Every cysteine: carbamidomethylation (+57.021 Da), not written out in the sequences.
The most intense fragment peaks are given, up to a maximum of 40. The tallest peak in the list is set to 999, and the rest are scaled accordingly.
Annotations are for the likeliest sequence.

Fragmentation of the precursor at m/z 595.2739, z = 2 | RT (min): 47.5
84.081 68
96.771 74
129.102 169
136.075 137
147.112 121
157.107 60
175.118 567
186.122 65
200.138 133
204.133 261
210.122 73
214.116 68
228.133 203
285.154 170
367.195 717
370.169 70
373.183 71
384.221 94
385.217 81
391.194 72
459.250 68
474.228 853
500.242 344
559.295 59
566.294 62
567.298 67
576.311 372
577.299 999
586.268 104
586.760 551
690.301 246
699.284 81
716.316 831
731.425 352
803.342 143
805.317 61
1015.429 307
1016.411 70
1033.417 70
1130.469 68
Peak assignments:
* 175.118 = y1 +R
* 474.228 = y4 +SPD
* 690.301 = y6 +TD
* 385.217 = b3 +RVE
* 500.242 = b4 +D
* 716.316 = b6 +TD
* 803.342 = b7 +S
* 1015.429 = b9 +PD
* 157.107 = y1-H2O
* 370.169 = y3-NH3
* 1016.411 = y9-NH3
* 699.284 = b6-NH3
* 586.268 = precursor-H2O^2
* 586.760 = precursor-NH3^2
Possible sequences: {"RVEDTDSPDR": "very strong, 99%"}
Chemical formula: C46H76N16O21
Theoretical neutral mass: 1188.5371 Da
Mass error: -3.2 ppm
Intensity explained: 48%
Backbone bonds with an ion: 5 of 9
Peptide ends: one end was not made by the enzyme
Order taken from the database: R1-E3, T5-D6, P8-D9

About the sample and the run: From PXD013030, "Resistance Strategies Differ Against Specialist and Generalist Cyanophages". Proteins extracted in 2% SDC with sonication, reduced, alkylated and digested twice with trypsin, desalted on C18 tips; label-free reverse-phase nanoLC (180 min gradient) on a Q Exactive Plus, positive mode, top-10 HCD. The sample: organism: Synechococcus; treatment: cyanophage infection. The proteins were cleaved with trypsin. Method used for fragmentation: HCD.